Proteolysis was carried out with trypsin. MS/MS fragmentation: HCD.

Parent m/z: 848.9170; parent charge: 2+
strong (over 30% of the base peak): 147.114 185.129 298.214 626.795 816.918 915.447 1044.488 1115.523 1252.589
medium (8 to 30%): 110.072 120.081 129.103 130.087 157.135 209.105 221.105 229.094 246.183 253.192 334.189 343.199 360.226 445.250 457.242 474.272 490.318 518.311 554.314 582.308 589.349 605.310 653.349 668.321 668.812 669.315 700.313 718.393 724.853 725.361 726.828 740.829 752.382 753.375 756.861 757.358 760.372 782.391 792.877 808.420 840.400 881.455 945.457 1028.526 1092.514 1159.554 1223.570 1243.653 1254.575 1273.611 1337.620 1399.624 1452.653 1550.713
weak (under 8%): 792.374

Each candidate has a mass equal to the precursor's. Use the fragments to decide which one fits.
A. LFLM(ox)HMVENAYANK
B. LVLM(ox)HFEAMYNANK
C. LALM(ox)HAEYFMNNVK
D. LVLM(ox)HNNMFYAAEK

Final answer: C, LALM(ox)HAEYFMNNVK.

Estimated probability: 99%
Peak identities: immonium H at 110.072, immonium F at 120.081, y_1-H2O at 129.103, y_1-NH3 at 130.087, y_1 at 147.114, a_2 at 157.135, b_2 at 185.129, internal-HA at 209.105, internal-NN at 229.094, y_2 at 246.183, b_3 at 298.214, y_3-NH3 at 343.199, y_3 at 360.226, b_4 at 445.250, y_4-NH3 at 457.242, y_4 at 474.272, b_5-CH4SO at 518.311, a_5 at 554.314, b_5 at 582.308, b_6-CH4SO at 589.349, y_5 at 605.310, y_10++ at 626.795, b_6 at 653.349, b_11++ at 669.315, y_11++ at 700.313, b_7-CH4SO at 718.393, y_12-CH4SO++ at 724.853, y_6 at 752.382, y_12++ at 756.861, y_12++ isotope at 757.358, y_13-CH4SO++ at 760.372, b_7 at 782.391, y_13++ at 792.374, y_13++ isotope at 792.877, precursor-CH4SO++ at 816.918, precursor-NH3++ at 840.400, b_8-CH4SO at 881.455, y_7 at 915.447, b_8 at 945.457, b_9-CH4SO at 1028.526, y_8 at 1044.488, b_9 at 1092.514, y_9 at 1115.523, b_10 at 1223.570, y_10 at 1252.589, b_11-CH4SO at 1273.611, b_11 at 1337.620, y_11 at 1399.624, b_13 at 1550.713